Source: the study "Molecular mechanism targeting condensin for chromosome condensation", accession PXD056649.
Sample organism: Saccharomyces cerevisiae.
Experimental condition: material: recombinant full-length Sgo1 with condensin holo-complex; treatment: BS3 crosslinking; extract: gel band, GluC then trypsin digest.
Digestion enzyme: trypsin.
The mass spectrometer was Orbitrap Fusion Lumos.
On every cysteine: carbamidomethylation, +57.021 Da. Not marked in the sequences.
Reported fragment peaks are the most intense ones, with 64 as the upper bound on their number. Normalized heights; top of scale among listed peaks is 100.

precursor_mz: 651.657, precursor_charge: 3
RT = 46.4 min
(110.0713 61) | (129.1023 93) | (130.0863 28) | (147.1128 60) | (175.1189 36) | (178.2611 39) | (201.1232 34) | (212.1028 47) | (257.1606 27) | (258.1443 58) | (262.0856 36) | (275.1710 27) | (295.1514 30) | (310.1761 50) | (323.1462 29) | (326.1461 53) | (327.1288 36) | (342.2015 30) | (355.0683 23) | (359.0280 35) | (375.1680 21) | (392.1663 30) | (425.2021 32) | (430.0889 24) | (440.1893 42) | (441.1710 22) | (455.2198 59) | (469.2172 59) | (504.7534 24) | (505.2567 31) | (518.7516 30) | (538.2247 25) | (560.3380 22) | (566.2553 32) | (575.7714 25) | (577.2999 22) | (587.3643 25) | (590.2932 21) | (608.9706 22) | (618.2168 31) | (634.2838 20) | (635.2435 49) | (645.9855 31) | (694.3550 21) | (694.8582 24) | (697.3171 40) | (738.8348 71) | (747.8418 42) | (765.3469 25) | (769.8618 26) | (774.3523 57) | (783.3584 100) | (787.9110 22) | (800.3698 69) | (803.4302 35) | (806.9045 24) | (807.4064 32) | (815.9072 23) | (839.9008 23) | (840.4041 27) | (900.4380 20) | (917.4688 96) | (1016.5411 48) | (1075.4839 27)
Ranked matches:
1. RGAGHSPHHVNGADTALQK (prob. 0.90)
Modifications: none
Chemical formula: C81H129N31O26
Theoretical neutral mass: 1951.9725 Da
Bonds covered: 10 of 18
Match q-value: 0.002
Observed mass: 1951.949 Da
Peaks accounted for: imm. H 110.0713, y1-H2O 129.1023, y1-NH3 130.0863, y1 147.1128, y2-H2O 257.1606, y2-NH3 258.1443, y2 275.1710, int(GAGH) 323.1462, y5 560.3380, y11++ 577.2999, parent-NH3+++ 645.9855, y13++ 694.3550, y13++ isotope 694.8582, b14++ 697.3171, b15-H2O++ 738.8348, b15++ 747.8418, b16-H2O++ 774.3523, b16++ 783.3584, y8 803.4302, b17++ 839.9008, b17++ isotope 840.4041, y9-NH3 900.4380, y9 917.4688, y10 1016.5411